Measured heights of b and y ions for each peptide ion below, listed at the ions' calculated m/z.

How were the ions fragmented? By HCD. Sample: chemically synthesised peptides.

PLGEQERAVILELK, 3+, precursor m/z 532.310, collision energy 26
147.113,0.050 [y1]
211.144,0.110 [b2]
260.197,0.190 [y2]
268.166,0.020 [b3]
490.762,0.070 [b9++]
502.324,0.020 [y4]
547.304,0.080 [b10++]
599.861,0.030 [y10++]
603.846,0.070 [b11++]
615.408,0.020 [y5]
664.383,0.030 [y11++]
668.367,0.170 [b12++]
692.893,1.000 [y12++]
749.435,0.500 [y13++]
980.516,0.020 [b9]
1093.600,0.020 [b10]

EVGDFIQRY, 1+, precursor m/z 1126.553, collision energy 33
182.081,0.080 [y1]
229.118,0.030 [b2]
338.182,0.070 [y2]
401.167,0.090 [b4]
466.241,0.050 [y3]
548.235,0.150 [b5]
579.325,0.050 [y4]
661.319,0.060 [b6]
726.393,1.000 [y5]
841.420,0.030 [y6]
898.442,0.020 [y7]
945.479,0.230 [b8]
997.510,0.180 [y8]

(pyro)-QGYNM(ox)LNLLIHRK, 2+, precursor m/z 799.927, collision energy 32
147.113,0.080 [y1]
303.214,0.410 [y2]
332.124,0.070 [b3]
440.273,0.890 [y3]
446.167,0.440 [b4]
447.288,0.040 [y7++]
553.357,0.660 [y4]
577.347,0.060 [y9++]
593.202,1.000 [b5]
634.369,0.080 [y10++]
666.441,0.500 [y5]
706.286,0.100 [b6]
726.874,0.060 [b12++]
779.525,0.350 [y6]
820.329,0.110 [b7]
893.568,0.700 [y7]
933.413,0.400 [b8]
1006.652,0.360 [y8]
1153.687,0.040 [y9]

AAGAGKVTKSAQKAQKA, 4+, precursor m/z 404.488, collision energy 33
143.081,0.610 [b2]
200.103,0.220 [b3]
218.150,0.380 [y2]
273.174,0.020 [y5++]
328.690,0.060 [b8++]
337.203,0.040 [y6++]
346.208,0.080 [y3]
372.722,0.050 [y7++]
400.235,0.030 [b13+++]
416.238,0.160 [y8++]
417.246,0.200 [y4]
429.930,0.050 [y12+++]
436.253,0.050 [b10++]
448.937,0.330 [y13+++]
471.772,0.050 [b11++]
472.616,0.240 [y14+++]
480.285,0.250 [y9++]
491.623,1.000 [y15+++]
509.298,0.060 [b16+++]
515.302,0.370 [y16+++]
530.809,0.240 [y10++]
545.341,0.180 [y5]
555.325,0.060 [b7]
580.343,0.320 [y11++]
599.849,0.060 [b13++]
644.391,0.070 [y12++]
656.373,0.070 [b8]
672.902,0.190 [y13++]
673.399,0.180 [y6]
708.420,0.030 [y14++]
736.931,0.050 [y15++]
744.436,0.080 [y7]
831.468,0.150 [y8]
871.500,0.020 [b10]
942.537,0.040 [b11]
959.563,0.030 [y9]
1060.611,0.030 [y10]

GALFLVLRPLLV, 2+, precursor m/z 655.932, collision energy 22
118.086,0.050 [y1]
231.170,0.210 [y2]
242.150,0.420 [b3]
389.218,0.390 [b4]
435.782,0.060 [b8++]
441.307,0.940 [y4]
484.308,0.080 [b9++]
502.302,0.390 [b5]
535.360,0.110 [y9++]
540.850,0.120 [b10++]
591.902,0.040 [y10++]
597.408,0.740 [y5]
601.371,0.410 [b6]
627.421,0.080 [y11++]
710.492,0.860 [y6]
714.455,0.180 [b7]
809.561,0.830 [y7]
870.556,1.000 [b8]
922.645,0.620 [y8]
1069.713,0.230 [y9]
1080.693,0.250 [b10]
1193.777,0.080 [b11]

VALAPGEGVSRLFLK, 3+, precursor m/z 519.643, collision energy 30
147.113,0.030 [y1]
171.113,0.160 [b2]
260.197,0.020 [y2]
284.197,0.100 [b3]
355.234,0.020 [b4]
519.291,0.030 [b11++]
553.322,0.030 [y10++]
601.848,1.000 [y11++]
637.367,0.300 [y12++]
693.909,0.220 [y13++]
729.427,0.140 [y14++]
763.482,0.020 [y6]
919.572,0.030 [y8]
1048.615,0.010 [y9]
1105.636,0.030 [y10]
1202.689,0.030 [y11]

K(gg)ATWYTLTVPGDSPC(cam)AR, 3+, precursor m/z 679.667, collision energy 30
175.119,0.030 [y1]
314.182,0.020 [b2]
415.230,0.020 [b3]
430.190,0.440 [y8++]
433.214,0.040 [b6++]
479.724,0.020 [y9++]
503.239,0.070 [y4]
540.280,0.040 [b8++]
590.271,0.220 [y5]
601.309,0.040 [b4]
705.298,0.050 [y6]
762.320,0.140 [y7]
764.373,0.120 [b5]
859.373,1.000 [y8]
865.420,0.140 [b6]
958.441,0.020 [y9]
978.504,0.040 [b7]
1059.489,0.030 [y10]
1079.552,0.040 [b8]
1178.620,0.020 [b9]

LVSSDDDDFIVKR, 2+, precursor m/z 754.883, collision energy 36
175.119,0.440 [y1]
213.160,0.390 [b2]
303.214,0.150 [y2]
402.282,0.280 [y3]
515.366,0.180 [y4]
561.775,0.110 [y9++]
605.291,0.100 [y10++]
662.435,0.580 [y5]
777.462,0.330 [y6]
892.489,0.220 [y7]
1007.516,0.320 [y8]
1122.543,0.320 [y9]
1209.575,0.300 [y10]
1296.607,1.000 [y11]

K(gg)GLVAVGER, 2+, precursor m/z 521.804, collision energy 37
175.119,0.220 [y1]
300.167,0.120 [b2]
304.162,0.020 [y2]
361.183,0.330 [y3]
413.251,0.280 [b3]
460.251,0.290 [y4]
512.319,0.080 [b4]
531.289,0.950 [y5]
583.356,0.040 [b5]
630.357,0.840 [y6]
682.425,0.010 [b6]
743.441,0.540 [y7]
800.462,1.000 [y8]

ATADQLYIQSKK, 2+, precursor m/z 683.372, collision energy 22
147.113,0.220 [y1]
173.092,0.240 [b2]
275.208,0.100 [y2]
359.156,0.260 [b4]
362.240,0.340 [y3]
487.215,0.160 [b5]
490.298,0.280 [y4]
504.298,0.360 [y8++]
561.811,0.320 [y9++]
597.330,1.000 [y10++]
600.299,0.230 [b6]
603.382,0.460 [y5]
763.362,0.200 [b7]
766.446,0.730 [y6]
876.446,0.190 [b8]
879.530,0.480 [y7]
1007.588,0.310 [y8]

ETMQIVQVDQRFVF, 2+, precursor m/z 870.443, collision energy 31
166.086,0.030 [y1]
231.098,0.190 [b2]
265.155,0.050 [y2]
362.138,0.080 [b3]
412.223,0.030 [y3]
490.197,0.450 [b4]
568.324,0.130 [y4]
603.281,0.310 [b5]
664.835,0.070 [b11++]
696.383,0.710 [y5]
702.349,0.090 [b6]
811.410,0.430 [y6]
830.408,0.060 [b7]
910.478,0.380 [y7]
1038.537,0.790 [y8]
1137.605,1.000 [y9]
1250.689,0.390 [y10]
1328.663,0.030 [b11]
1378.748,0.110 [y11]
1509.788,0.040 [y12]

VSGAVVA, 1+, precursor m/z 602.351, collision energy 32
187.108,0.040 [b2]
189.123,0.050 [y2]
244.129,0.100 [b3]
288.192,0.010 [y3]
315.166,1.000 [b4]
414.235,0.540 [b5]
513.303,0.050 [b6]